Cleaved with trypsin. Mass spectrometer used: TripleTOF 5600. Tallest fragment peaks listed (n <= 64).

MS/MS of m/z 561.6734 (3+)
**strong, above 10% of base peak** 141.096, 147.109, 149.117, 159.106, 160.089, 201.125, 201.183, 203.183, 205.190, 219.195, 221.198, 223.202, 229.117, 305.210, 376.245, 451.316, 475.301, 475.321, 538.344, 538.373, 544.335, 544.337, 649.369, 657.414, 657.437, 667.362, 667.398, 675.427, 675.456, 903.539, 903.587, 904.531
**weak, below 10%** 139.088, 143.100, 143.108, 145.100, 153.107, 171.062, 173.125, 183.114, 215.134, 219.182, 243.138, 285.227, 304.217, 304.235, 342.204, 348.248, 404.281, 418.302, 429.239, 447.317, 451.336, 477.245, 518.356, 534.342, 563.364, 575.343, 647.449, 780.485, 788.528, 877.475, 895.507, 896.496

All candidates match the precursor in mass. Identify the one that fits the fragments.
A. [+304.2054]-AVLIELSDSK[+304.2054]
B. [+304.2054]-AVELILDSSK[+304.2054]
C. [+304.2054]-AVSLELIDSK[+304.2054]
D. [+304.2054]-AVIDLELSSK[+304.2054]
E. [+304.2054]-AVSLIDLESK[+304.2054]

Choice E, [+304.2054]-AVSLIDLESK[+304.2054].

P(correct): 0.99
Fragment matches:
y1 +K[+304.2054]	451.32
y2 +S	538.34
y3 +E	667.40
y4 +L	780.49
y5 +D	895.51
b1 +[+304.2054]-A	376.25
b2 +V	475.32
b4 +SL	675.43
b5 +I	788.53
b6 +D	903.54
b3-H2O	544.34
b4-H2O	657.41
a1	348.25
a2	447.32
int SL-H2O	183.11
int SL	201.13
int ID	229.12
int LID	342.20
intact tag	305.21